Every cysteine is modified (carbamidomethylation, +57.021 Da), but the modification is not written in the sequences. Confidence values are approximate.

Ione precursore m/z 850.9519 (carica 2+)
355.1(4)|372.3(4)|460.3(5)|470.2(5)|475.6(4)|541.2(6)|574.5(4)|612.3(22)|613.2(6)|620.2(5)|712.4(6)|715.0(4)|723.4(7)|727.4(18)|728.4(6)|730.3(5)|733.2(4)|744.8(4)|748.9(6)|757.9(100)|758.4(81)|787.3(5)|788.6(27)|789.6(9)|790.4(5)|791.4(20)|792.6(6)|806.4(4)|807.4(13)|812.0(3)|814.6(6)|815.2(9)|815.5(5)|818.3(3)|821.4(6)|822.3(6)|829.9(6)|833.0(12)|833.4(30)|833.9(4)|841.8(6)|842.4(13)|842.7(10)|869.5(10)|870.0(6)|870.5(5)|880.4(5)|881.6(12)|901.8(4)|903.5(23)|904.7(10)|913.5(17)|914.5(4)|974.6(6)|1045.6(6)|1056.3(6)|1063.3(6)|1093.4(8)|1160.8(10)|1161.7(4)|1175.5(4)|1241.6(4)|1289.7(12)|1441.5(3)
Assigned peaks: y4+ = 460.3, b13-H2O++ or y6-H2O+ = 612.3, b7+ = 727.4, b7+ isotope = 728.4, y15++ = 757.9, y8+ = 788.6, y8+ isotope = 789.6, y16++ = 807.4, y9+ = 903.5, b9+ = 913.5, b9+ isotope = 914.5, y10+ = 974.6, y11+ = 1045.6, y12+ = 1160.8, y12+ isotope = 1161.7, b13+ = 1241.6, y13+ = 1289.7
Possible identities:
1) SVPKEDAAN[+0.9840]GTAVSLIK (almost certain)
PTMs: deamidation on N9; Molecular formula: C73H125N19O27; Calculated monoisotopic mass: 1699.8992 Da; Mass error: -5.9 ppm; Intensity explained: 42%; Bonds covered: 9 of 16; From protein: Uncharacterized protein (AB1Y20_017495, A0AB34JNG4); Residues: 6-22; Protein's organism: Prymnesium parvum; Order not fixed by the main ion series: P3-K4, G10-V13, S14-K17

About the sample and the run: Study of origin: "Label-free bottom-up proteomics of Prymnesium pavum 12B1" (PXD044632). Species sampled: Prymnesium parvum. Experimental condition: strain: 12B1; material: lyophilized cell pellet; extract: tryptic peptides (urea/SDS lysate). The digesting enzyme was trypsin. Acquisition: CID on Orbitrap Fusion. Low-resolution MS/MS; allow 0.5 m/z on fragment masses.